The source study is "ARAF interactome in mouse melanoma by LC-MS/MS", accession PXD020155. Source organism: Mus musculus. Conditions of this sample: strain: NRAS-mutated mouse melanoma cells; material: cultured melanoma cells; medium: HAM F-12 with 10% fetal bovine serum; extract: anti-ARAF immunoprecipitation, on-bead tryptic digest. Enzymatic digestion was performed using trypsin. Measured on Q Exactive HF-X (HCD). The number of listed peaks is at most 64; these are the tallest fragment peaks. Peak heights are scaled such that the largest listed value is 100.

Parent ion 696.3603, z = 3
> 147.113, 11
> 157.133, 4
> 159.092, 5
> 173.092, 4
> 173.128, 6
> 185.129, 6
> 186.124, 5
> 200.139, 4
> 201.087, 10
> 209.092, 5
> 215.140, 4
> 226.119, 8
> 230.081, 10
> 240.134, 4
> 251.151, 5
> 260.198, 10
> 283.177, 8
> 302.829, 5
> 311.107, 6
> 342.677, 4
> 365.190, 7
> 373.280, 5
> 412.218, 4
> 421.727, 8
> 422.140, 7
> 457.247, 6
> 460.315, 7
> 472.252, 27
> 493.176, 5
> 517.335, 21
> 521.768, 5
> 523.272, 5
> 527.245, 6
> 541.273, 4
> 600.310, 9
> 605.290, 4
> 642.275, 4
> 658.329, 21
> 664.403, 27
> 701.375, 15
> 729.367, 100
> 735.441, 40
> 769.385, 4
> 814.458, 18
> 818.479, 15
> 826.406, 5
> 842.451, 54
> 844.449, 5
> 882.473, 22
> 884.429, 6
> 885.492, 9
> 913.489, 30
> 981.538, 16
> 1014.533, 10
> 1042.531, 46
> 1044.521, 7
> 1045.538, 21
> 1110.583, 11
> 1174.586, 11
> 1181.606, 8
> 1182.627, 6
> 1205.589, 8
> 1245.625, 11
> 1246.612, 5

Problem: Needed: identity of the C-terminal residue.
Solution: K (lysine).

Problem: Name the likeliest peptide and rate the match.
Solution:
* RTVDWALAEYM[Oxidation]AFGSLLK - 99%

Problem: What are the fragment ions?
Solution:
147.113  y1
157.133  int(AL-CO)
159.092  imm W
173.092  int(AE-CO)
185.129  int(AL)
201.087  int(AE)
260.198  y2
311.107  int(YM[Oxidation])
365.190  b6²⁺
373.280  y3
421.727  b7²⁺
457.247  b8²⁺
460.315  y4
472.252  b4
517.335  y5
521.768  b9²⁺
523.272  y9²⁺
658.329  b5
664.403  y6
701.375  a6
729.367  b6
735.441  y7
814.458  a7
818.479  y8-CH4SO
842.451  b7
882.473  y8
885.492  a8
913.489  b8
981.538  y9-CH4SO
1014.533  a9
1042.531  b9
1045.538  y9
1110.583  y10-CH4SO
1174.586  y10
1205.589  b10
1245.625  y11

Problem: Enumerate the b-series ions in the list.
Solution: b4, b5, b6, b7, b8, b9 and b10.

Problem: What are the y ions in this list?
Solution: y1, y2, y3, y4, y5, y6, y7, y8, y9, y10 and y11.

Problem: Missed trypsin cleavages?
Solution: Count: 1. Location: after R1.